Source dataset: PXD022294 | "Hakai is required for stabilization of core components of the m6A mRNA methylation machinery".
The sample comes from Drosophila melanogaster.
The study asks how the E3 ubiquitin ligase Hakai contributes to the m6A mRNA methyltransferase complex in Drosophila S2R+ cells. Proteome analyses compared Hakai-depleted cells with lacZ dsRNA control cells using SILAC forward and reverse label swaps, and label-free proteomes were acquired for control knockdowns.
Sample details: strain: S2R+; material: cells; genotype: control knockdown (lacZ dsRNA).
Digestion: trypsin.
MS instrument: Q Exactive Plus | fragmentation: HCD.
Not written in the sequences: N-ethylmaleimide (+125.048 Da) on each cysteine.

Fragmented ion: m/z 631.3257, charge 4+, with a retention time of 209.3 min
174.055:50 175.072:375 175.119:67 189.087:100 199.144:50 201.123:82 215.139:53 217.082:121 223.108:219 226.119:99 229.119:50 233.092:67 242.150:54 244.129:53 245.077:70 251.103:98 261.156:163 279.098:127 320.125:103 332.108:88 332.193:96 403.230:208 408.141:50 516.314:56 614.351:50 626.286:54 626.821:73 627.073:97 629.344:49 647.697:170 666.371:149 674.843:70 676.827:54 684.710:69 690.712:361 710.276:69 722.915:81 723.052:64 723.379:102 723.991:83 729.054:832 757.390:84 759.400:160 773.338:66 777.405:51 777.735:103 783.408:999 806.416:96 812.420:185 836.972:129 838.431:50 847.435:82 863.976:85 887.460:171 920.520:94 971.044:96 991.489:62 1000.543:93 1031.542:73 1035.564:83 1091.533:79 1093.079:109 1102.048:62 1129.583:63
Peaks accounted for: 261.156 (y2 +NK), 332.193 (y3 +A), 403.230 (y4 +A), 516.314 (y5 +I), 759.400 (y7 +EN), 887.460 (y8 +Q), 1000.543 (y9 +L), 1129.583 (y10 +E), 629.344 (y11^2 +K), 863.976 (y15^2), 920.520 (y16^2 +I), 971.044 (y17^2 +T), 647.697 (y17^3), 1035.564 (y18^2 +E), 690.712 (y18^3), 1093.079 (y19^2 +D), 729.054 (y19^3), 783.408 (y20^3 +Y), 812.420 (y21^3 +S), 175.072 (b2 +SS), 244.129 (y2-17), 320.125 (b3-18), 626.821 (precursor-18^4), 627.073 (precursor-17^4), 215.139 (TI internal), 217.082 (DE-28 internal), 223.108 (SY-28 internal), 233.092 (SY-18 internal), 242.150 (LQ internal), 245.077 (DE internal), 251.103 (SY internal), 279.098 (YD internal), 408.141 (YDE internal)
First choice: SSYDETIARLEKELQENIAANK
Assignment confidence: almost certain, 99%
Calculated mass: 2521.2660 Da
Precursor mass error: +3.0 ppm
Share of listed intensity explained: 70%
Backbone bonds with an ion: 16 of 21
Organism: Drosophila melanogaster
Order not shown by the fragments: A8-E11, E16-N17, N21-K22